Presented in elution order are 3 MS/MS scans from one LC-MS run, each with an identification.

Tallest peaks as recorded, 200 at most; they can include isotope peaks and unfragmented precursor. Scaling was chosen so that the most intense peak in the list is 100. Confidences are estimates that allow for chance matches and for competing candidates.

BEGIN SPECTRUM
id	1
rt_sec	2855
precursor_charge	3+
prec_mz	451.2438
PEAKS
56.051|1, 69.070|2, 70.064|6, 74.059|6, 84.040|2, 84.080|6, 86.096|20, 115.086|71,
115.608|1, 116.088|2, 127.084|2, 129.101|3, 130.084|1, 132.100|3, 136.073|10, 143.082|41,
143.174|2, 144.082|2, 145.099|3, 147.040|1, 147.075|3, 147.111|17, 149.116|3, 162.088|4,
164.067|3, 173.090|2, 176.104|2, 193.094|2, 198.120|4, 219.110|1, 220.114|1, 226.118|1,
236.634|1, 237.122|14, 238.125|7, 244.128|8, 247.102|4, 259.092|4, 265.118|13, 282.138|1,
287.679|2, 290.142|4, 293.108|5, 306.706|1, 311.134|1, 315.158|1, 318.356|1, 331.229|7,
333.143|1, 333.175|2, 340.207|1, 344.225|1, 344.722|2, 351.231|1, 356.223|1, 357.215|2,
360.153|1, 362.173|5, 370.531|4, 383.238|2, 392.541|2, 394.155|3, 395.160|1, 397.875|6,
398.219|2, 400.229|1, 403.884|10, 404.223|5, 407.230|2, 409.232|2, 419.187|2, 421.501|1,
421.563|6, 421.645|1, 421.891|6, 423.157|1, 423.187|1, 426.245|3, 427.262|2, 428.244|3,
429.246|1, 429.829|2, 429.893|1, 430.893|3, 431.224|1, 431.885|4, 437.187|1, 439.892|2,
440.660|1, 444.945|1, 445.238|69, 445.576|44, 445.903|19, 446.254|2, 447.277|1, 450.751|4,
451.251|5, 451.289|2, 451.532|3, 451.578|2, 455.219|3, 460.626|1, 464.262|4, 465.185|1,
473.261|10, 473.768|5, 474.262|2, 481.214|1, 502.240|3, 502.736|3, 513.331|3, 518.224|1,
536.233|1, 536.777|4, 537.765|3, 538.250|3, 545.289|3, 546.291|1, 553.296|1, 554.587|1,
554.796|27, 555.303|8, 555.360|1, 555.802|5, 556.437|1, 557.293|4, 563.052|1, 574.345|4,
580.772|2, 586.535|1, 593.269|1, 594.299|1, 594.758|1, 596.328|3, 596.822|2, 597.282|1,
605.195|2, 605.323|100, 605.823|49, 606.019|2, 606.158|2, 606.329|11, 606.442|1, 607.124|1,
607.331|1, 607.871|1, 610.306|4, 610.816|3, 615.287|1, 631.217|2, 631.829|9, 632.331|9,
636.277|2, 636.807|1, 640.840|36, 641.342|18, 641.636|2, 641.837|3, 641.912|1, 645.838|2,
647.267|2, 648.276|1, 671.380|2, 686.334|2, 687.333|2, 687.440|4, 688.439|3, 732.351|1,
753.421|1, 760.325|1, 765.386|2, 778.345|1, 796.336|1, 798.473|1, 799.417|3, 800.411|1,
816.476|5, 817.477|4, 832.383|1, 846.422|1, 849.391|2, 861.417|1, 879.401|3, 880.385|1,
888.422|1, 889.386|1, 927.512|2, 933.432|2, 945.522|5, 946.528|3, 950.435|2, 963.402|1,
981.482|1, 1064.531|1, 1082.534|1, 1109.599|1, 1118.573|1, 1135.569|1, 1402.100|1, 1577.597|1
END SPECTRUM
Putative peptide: AATYEEIKDAIK
Conf.: very high, 99%
Matched intensity: 70%
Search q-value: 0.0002
Order not fixed by the main ion series: A10-I11
Interpreted peaks:
  605.323 y10^2
  115.086 a2
  445.238 parent-H2O^3
  605.823 y10^2 13C
  445.576 parent-H2O^3 13C
  143.082 b2
  640.840 y11^2
  554.796 y9^2
  86.096 imm(L/I)
  641.342 y11^2 13C
  147.111 y1
  237.122 internal TY-CO
  265.118 internal TY
  606.329 y10^2 13C2
  403.884 y10^3
  136.073 imm(Y)
  473.261 y8^2
  631.829 y11-H2O^2
  632.331 y11-H2O^2 13C
  555.303 y9^2 13C
  244.128 b3
  331.229 y3
  74.059 y1^2
  84.080 imm(K-NH3)
  816.476 y7
  555.802 y9^2 13C2
  945.522 y8
  687.440 y6
  464.262 y8-H2O^2
  574.345 y5
  817.477 y7 13C
  259.092 internal EE
  537.765 b10-H2O^2
  946.528 y8 13C
  394.155 internal TYE
  129.101 y1-H2O
  502.736 b9-NH3^2
  688.439 y6 13C
  538.250 b10-NH3^2
  596.328 y10-H2O^2
  428.244 y4-H2O
  502.240 b9-H2O^2
  173.090 internal AT
  647.267 b6-H2O
  927.512 y8-H2O
  446.254 y4
  116.088 a2 13C
  287.679 y5^2
  778.345 b7
  536.233 b5
  400.229 y7-NH3^2
  798.473 y7-H2O
  429.246 y4-H2O 13C
  518.224 b5-H2O
  395.160 internal TYE 13C
  130.084 y1-NH3
  594.299 b11-H2O^2
  888.422 b8-H2O
  344.225 y6^2
  648.276 b6-H2O 13C
  226.118 b3-H2O

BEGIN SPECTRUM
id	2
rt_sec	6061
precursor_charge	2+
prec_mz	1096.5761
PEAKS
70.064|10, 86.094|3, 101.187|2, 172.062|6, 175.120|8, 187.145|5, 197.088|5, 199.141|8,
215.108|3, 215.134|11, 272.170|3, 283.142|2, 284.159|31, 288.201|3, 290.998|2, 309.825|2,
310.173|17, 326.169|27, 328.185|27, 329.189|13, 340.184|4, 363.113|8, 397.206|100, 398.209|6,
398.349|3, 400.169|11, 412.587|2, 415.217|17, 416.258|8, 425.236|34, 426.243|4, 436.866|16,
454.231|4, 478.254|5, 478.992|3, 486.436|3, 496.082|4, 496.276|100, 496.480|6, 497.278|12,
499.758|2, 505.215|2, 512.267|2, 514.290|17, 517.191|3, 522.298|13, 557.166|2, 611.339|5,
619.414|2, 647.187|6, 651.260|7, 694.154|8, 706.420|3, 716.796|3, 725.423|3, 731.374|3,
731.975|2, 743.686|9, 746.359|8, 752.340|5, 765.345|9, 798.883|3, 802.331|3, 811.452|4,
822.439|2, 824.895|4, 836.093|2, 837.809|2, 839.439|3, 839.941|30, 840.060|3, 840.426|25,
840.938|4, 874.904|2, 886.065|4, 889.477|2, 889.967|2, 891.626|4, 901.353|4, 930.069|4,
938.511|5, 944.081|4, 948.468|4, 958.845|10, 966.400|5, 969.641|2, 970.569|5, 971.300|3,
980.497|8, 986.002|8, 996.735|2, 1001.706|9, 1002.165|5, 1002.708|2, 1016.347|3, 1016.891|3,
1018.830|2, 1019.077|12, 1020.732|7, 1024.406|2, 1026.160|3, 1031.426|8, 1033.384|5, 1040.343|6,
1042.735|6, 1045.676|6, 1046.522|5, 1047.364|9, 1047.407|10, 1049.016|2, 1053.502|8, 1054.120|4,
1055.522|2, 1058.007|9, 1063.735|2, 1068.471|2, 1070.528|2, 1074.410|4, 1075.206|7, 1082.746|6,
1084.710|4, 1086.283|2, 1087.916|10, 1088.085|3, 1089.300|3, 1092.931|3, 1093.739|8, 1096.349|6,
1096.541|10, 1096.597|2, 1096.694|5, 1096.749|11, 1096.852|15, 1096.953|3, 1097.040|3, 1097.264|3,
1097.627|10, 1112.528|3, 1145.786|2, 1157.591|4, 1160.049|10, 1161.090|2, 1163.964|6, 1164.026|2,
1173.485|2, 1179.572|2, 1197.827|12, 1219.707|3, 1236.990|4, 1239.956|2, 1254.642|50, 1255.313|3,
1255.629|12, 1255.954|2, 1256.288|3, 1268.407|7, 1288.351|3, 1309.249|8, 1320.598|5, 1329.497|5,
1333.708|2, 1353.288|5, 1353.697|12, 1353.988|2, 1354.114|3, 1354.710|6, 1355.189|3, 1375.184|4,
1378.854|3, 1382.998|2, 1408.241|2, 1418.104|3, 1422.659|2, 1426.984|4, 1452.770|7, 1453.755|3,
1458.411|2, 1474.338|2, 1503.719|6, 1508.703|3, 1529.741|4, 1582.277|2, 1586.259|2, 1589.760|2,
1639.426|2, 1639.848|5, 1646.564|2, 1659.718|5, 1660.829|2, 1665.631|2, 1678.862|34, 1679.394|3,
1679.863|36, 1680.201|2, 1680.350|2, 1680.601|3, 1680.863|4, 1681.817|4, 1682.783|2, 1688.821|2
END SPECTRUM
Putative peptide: [Acetyl]-ATLSVPEVVPSPLEDAEQLR
Conf.: very high, 99%
Matched intensity: 47%
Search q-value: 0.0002
Order not fixed by the main ion series: A1-L3, P12-E14, D15-E17
Interpreted peaks:
  397.206 b4-H2O
  496.276 b5-H2O
  1254.642 y11
  1679.863 y15 13C
  425.236 internal VPEV
  1678.862 y15
  284.159 internal SVP
  839.941 y15^2
  326.169 internal VPE
  328.185 b3
  415.217 b4
  310.173 b3-H2O
  514.290 b5
  329.189 b3 13C
  497.278 b5-H2O 13C
  1353.697 y12
  70.064 imm(P)
  416.258 y3
  175.120 y1
  1053.502 y9-NH3
  1452.770 y13
  398.209 b4-H2O 13C
  1354.710 y12 13C
  197.088 b2-H2O
  611.339 b6
  938.511 b9
  340.184 internal PLE
  1157.591 y10
  426.243 internal VPEV 13C
  811.452 a8
  86.094 imm(L/I)
  731.374 y6
  839.439 b8
  288.201 y2
  889.477 y16^2
  1660.829 y15-H2O
  1070.528 y9

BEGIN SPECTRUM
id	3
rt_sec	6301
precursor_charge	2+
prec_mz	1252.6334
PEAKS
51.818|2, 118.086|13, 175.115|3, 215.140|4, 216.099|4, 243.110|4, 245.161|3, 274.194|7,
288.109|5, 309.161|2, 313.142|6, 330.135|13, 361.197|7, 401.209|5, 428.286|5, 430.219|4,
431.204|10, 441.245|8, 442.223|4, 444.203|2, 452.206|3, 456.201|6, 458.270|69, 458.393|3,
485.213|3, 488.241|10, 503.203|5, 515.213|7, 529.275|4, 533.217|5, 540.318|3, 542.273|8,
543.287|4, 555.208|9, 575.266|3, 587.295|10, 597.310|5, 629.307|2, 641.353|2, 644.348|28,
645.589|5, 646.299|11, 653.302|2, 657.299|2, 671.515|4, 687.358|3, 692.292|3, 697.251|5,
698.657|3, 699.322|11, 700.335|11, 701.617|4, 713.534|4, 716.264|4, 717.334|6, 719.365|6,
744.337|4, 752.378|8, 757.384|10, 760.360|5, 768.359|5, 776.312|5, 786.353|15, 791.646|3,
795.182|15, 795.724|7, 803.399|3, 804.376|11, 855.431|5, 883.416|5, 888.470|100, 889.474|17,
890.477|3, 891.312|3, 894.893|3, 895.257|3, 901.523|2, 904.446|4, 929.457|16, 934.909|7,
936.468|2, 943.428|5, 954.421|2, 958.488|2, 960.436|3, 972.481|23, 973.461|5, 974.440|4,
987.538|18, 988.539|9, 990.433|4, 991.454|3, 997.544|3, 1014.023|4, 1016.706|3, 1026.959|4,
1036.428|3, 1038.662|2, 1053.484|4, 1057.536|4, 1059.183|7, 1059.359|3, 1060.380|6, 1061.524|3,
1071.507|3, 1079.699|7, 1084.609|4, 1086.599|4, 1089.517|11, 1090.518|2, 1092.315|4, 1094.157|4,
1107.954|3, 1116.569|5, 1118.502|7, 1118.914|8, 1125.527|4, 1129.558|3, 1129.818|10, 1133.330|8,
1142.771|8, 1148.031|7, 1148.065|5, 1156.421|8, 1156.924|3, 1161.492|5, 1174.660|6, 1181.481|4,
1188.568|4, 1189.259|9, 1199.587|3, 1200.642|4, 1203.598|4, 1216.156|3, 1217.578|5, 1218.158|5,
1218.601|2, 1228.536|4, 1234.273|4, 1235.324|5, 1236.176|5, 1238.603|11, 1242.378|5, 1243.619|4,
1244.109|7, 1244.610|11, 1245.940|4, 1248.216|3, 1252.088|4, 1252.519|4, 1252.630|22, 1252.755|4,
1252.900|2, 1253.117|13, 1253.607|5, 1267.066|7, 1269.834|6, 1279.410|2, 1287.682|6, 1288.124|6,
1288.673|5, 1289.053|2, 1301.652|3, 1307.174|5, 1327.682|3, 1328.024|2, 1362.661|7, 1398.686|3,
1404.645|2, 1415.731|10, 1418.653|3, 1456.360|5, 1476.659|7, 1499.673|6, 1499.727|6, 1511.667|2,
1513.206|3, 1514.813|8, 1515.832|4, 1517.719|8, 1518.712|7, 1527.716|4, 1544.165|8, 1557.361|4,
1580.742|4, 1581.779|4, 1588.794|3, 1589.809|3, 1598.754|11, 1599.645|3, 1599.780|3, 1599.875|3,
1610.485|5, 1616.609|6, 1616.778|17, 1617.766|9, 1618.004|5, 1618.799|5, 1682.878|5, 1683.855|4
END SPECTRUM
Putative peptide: LTDASSAASWVQSNVVPFWPSVR
Conf.: very high, 99%
Matched intensity: 40%
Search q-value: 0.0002
Order not fixed by the main ion series: L1-T2, D3-A4, P17-F18, P20-R23
Interpreted peaks:
  888.470 y7
  458.270 y4
  644.348 y5
  1252.630 parent^2
  987.538 y8
  1616.778 b16
  889.474 y7 13C
  786.353 b9-H2O
  699.322 b8-H2O
  1598.754 b16-H2O
  1244.610 parent-NH3^2 13C
  1089.517 b11
  804.376 b9
  646.299 b7
  1415.731 y12
  431.204 internal PFW
  488.241 b5
  988.539 y8 13C
  1517.719 b15
  441.245 y4-NH3
  1514.813 y13
  1244.109 parent-NH3^2
  1518.712 b15 13C
  717.334 b8
  1499.727 b15-H2O
  1287.682 y11
  401.209 b4
  1682.878 y14-H2O
  1217.578 b12
  1243.619 parent-H2O^2
  1200.642 y10
  990.433 b10
  216.099 internal QS
  215.140 b2
  1683.855 y14-NH3
  1086.599 y9
  1061.524 a11
  890.477 y7 13C2
  1071.507 b11-H2O
  575.266 b6
  1588.794 a16
  1599.780 b16-NH3
  1398.686 y12-NH3
  1418.653 b14
  1199.587 b12-H2O
  1589.809 a16 13C
  1090.518 b11 13C

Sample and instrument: Material from Morus alba was analysed. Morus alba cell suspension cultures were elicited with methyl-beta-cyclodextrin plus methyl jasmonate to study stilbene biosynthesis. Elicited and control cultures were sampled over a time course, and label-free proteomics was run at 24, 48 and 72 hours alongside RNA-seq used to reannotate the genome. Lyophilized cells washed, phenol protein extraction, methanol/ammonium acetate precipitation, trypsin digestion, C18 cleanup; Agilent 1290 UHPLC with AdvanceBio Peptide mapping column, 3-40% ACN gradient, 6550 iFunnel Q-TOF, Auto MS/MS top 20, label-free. Recorded for this sample: material: suspension culture cells; extract: total protein, phenol extraction, tryptic digest. The proteins had been digested by trypsin. Fragmentation by CID; spectra measured on 6550 iFunnel Q-TOF LC/MS.